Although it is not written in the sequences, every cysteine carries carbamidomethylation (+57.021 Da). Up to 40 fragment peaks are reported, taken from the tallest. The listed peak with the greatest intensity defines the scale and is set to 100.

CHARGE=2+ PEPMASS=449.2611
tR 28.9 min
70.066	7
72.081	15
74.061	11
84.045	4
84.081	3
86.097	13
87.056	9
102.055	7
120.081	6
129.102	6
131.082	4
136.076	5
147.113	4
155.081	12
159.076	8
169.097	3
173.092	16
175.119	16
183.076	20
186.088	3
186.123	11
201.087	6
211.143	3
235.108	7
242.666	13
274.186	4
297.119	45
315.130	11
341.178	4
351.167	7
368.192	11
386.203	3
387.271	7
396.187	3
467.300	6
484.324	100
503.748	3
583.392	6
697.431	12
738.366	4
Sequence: EANVPLVR (confident, 99%)
PTMs: none | Formula: C39H68N12O12 | Bonds covered: 6 of 7 | Source protein: Nitrogenase molybdenum-iron protein beta chain (nifK, Q0RAV6) | Neutral mass: 896.508 Da
Fragment annotation: immonium P at 70.066 | immonium V at 72.081 | immonium E-H2O at 84.045 | immonium L/I at 86.097 | immonium N at 87.056 | a1 at 102.055 | a2 at 173.092 | y1 at 175.119 | b2-H2O at 183.076 | int. AN at 186.088 | b2 at 201.087 | int. PL at 211.143 | y4^2 at 242.666 | y2 at 274.186 | b3-H2O at 297.119 | b3 at 315.130 | y3 at 387.271 | b4-H2O at 396.187 | y4-NH3 at 467.300 | y4 at 484.324 | y5 at 583.392 | y6 at 697.431

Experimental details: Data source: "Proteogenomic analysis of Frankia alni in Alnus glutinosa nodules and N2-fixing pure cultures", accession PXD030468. The sample derives from Frankia alni. The peptides result from digestion with trypsin. Source instrument: Q Exactive HF.